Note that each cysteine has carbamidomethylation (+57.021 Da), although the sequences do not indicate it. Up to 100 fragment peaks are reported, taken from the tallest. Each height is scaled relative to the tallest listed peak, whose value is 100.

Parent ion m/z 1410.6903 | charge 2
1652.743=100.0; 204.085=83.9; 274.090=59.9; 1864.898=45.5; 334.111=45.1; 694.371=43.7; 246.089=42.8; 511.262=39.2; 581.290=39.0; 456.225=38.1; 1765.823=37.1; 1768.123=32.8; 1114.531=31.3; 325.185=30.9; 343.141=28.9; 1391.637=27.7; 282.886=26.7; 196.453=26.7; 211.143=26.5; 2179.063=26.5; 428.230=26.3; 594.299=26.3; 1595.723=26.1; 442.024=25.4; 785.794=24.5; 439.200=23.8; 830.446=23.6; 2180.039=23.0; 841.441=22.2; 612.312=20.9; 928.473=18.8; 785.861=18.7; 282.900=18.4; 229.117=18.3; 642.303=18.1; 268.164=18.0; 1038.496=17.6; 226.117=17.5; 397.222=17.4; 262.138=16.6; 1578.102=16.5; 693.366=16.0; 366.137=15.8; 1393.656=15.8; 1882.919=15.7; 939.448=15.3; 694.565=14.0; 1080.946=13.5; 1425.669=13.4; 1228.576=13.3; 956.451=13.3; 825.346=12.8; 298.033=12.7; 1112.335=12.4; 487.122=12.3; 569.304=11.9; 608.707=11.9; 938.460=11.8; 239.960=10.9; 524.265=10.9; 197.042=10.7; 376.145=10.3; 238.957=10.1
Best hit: MNPLWNTVVIGGFYNGESFLGYVDK (very strong)
Chemical formula: C132H190N30O37S | Monoisotopic mass: 2819.3629 Da | Precursor error: +1.1 ppm | Bonds covered: 17 of 24
Fragment ions:
m/z 262.14: y2
m/z 524.27: y4
m/z 581.29: y5
m/z 694.37: y6
m/z 841.44: y7
m/z 928.47: y8
m/z 1114.53: y10
m/z 1228.58: y11
m/z 1391.64: y12
m/z 1595.72: y14
m/z 1652.74: y15
m/z 1765.82: y16
m/z 1864.90: y17
m/z 2179.06: y20
m/z 246.09: b2
m/z 343.14: b3
m/z 456.23: b4
m/z 642.30: b5
m/z 956.45: b8
m/z 439.20: b4-NH3
m/z 938.46: b8-H2O
m/z 1038.50: b9-NH3
m/z 428.23: a4
m/z 211.14: int. PL
m/z 325.19: int. NPL
m/z 397.22: int. PLW
m/z 511.26: int. NPLW
m/z 612.31: int. PLWNT

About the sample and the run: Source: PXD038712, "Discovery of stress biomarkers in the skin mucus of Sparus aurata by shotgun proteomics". The biological material was derived from Sparus aurata. Recorded for this sample: material: skin mucus; treatment: hypoxia. The protein sample was treated with trypsin for digestion. Data acquired on Q Exactive.